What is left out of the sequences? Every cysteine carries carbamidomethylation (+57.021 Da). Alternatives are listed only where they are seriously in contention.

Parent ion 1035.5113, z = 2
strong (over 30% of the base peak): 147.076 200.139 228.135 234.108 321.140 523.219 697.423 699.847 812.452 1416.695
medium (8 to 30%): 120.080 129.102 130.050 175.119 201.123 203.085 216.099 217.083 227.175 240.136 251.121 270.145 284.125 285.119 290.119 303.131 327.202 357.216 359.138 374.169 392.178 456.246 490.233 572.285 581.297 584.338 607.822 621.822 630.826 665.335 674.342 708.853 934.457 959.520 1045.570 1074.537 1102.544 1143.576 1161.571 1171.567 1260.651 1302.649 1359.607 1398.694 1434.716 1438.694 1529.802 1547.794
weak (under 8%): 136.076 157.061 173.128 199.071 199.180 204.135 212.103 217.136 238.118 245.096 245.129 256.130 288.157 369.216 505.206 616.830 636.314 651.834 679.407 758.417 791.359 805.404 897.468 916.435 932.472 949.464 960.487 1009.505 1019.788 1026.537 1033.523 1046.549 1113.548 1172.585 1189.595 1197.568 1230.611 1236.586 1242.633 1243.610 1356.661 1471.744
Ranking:
  NIVEKIDFDSVSSIMASSQ (0.99)
Modified residues: none
Calculated mass: 2068.9987 Da
Matched intensity: 68%
Protein: Eukaryotic translation initiation factor 3 subunit K (EIF3K, Q9UBQ5)
Position in protein: 200-218
Protein's organism: Homo sapiens
Explained peaks:
- 120.080: imm F
- 130.050: y_1-17
- 147.076: y_1
- 173.128: internal-SI-28
- 200.139: a_2
- 201.123: internal-SI
- 203.085: internal-MA
- 216.099: y_2-18
- 217.083: y_2-17
- 228.135: b_2
- 234.108: y_2
- 270.145: internal-SSI-18
- 288.157: internal-SSI
- 290.119: internal-MAS
- 303.131: y_3-18
- 321.140: y_3
- 327.202: b_3
- 357.216: internal-VEK
- 374.169: y_4-18
- 392.178: y_4
- 456.246: b_4
- 505.206: y_5-18
- 523.219: y_5
- 572.285: b_10-18(2+)
- 581.297: b_10(2+)
- 584.338: b_5
- 621.822: b_11-18(2+)
- 630.826: b_11(2+)
- 665.335: b_12-18(2+)
- 674.342: b_12(2+)
- 679.407: b_6-18
- 697.423: b_6
- 708.853: b_13-18(2+)
- 812.452: b_7
- 959.520: b_8
- 1046.549: a_9
- 1074.537: b_9
- 1143.576: b_10-18
- 1161.571: b_10
- 1242.633: b_11-18
- 1243.610: b_11-17
- 1260.651: b_11
- 1416.695: b_13-18
- 1434.716: b_13
- 1529.802: b_14-18
- 1547.794: b_14

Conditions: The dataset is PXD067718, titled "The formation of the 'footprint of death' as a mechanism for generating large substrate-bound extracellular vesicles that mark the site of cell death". Species: Homo sapiens. The protease used was trypsin. Instrument: Orbitrap Eclipse (fragmentation by HCD).